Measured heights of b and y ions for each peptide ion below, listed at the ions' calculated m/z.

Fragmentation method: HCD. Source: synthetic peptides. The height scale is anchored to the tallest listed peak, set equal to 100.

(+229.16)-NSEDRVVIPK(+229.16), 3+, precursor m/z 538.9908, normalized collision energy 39
237.168; 9 y2++ / 344.213; 7 b1
376.276; 16 y1 / 416.212; 34 b5++
431.245; 6 b2 / 465.746; 7 b6++
470.829; 49 y6++ / 473.328; 100 y2
515.280; 18 b7++ / 528.342; 38 y7++
560.288; 26 b3 / 571.822; 16 b8++
586.413; 14 y3 / 592.864; 2 y8++
620.348; 2 b9++ / 636.380; 5 y9++
675.315; 22 b4 / 685.481; 6 y4
784.549; 6 y5 / 1029.553; 2 b7
1142.637; 4 b8

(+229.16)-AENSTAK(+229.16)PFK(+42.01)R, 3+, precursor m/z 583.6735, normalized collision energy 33
175.119; 27 y1 / 301.207; 5 b1
345.224; 2 y2 / 430.250; 8 b2
473.805; 3 y5++ / 509.324; 5 y6++
544.293; 4 b3 / 559.848; 4 y7++
580.837; 100 b7++ / 589.346; 21 y4
603.364; 4 y8++ / 629.364; 2 b8++
631.325; 4 b4 / 660.385; 12 y9++
702.898; 9 b9++ / 724.907; 9 y10++
732.373; 3 b5 / 787.951; 22 b10++
803.410; 2 b6

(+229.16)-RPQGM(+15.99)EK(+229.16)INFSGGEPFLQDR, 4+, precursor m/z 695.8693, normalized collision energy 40
175.119; 63 y1 / 193.639; 3 b1++
290.146; 7 y2 / 306.195; 1 b3++
334.706; 1 b4++ / 386.271; 12 b1
388.208; 20 y6++ / 418.204; 16 y3
434.585; 1 b7+++ / 483.324; 3 b2
510.294; 7 b9+++ / 531.289; 36 y4
559.317; 2 b10+++ / 588.327; 4 b11+++
626.342; 5 b13+++ / 651.374; 9 b7++
669.356; 13 b14+++ / 678.357; 42 y5
701.707; 3 b15+++ / 750.730; 2 b16+++
764.937; 3 b9++ / 775.410; 100 y6
904.452; 5 y7 / 918.994; 4 y14++
939.009; 3 b13++ / 944.482; 2 b6
961.474; 11 y8 / 983.515; 6 y15++
1003.530; 6 b14++ / 1018.495; 35 y9
1105.527; 31 y10 / 1252.596; 15 y11
1366.639; 11 y12 / 1479.723; 3 y13

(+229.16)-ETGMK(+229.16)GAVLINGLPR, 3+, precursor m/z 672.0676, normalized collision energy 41
175.119; 30 y1 / 193.132; 1 y3++
272.172; 36 y2 / 359.213; 38 b1
385.256; 4 y3 / 442.277; 18 y4
460.260; 14 b2 / 503.294; 9 b5++
505.311; 2 y10++ / 517.282; 16 b3
531.805; 20 b6++ / 556.320; 17 y5
567.323; 67 b7++ / 616.857; 93 b8++
648.322; 14 b4 / 669.404; 18 y6
673.399; 100 b9++ / 683.940; 7 y11++
729.941; 26 b10++ / 749.460; 4 y12++
777.971; 10 y13++ / 782.488; 22 y7
786.963; 28 b11++ / 815.474; 29 b12++
828.495; 20 y14++ / 872.016; 2 b13++
881.557; 13 y8 / 920.542; 13 b14++
952.594; 9 y9 / 1009.615; 30 y10
1133.639; 4 b7 / 1232.707; 4 b8
1345.791; 2 b9 / 1366.873; 3 y11

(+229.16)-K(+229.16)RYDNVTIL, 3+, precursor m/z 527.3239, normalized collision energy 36
132.102; 23 y1 / 245.186; 12 y2
294.218; 1 b1++ / 372.268; 3 b2++
453.800; 3 b3++ / 511.313; 76 b4++
568.335; 100 b5++ / 617.869; 62 b6++
668.393; 96 b7++ / 724.935; 10 b8++
1135.662; 5 b5 / 1335.779; 1 b7

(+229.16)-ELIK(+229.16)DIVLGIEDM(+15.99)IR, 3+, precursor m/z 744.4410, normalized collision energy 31
175.119; 12 y1 / 288.203; 1 y2
359.213; 9 b1 / 435.238; 16 y3
471.823; 8 b4++ / 472.297; 5 b2
529.337; 100 b5++ / 550.265; 6 y4
585.381; 8 b3 / 585.879; 40 b6++
635.413; 57 b7++ / 679.308; 5 y5
691.955; 45 b8++ / 720.466; 21 b9++
777.008; 13 b10++ / 792.392; 2 y6
823.971; 4 y12++ / 841.529; 14 b11++
849.413; 21 y7 / 880.513; 3 y13++
899.042; 42 b12++ / 937.055; 6 y14++
962.498; 17 y8 / 972.560; 9 b13++
1029.102; 7 b14++ / 1061.566; 12 y9
1170.750; 1 b6 / 1174.650; 20 y10
1269.818; 1 b7 / 1289.677; 3 y11

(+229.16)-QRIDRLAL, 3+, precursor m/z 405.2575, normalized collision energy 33
132.102; 62 y1 / 203.139; 24 y2
257.669; 49 b2++ / 314.211; 7 b3++
358.229; 27 b1 / 371.724; 100 b4++
428.772; 40 y7++ / 449.775; 16 b5++
472.324; 31 y4 / 506.317; 4 b6++
541.835; 4 b7++ / 587.351; 49 y5
700.435; 24 y6 / 742.441; 4 b4

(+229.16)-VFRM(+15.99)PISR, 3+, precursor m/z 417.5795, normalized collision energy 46
175.119; 93 y1 / 236.648; 9 y4++
262.151; 37 y2 / 316.708; 44 b3++
329.239; 100 b1 / 375.235; 24 y3
472.288; 62 y4 / 476.307; 45 b2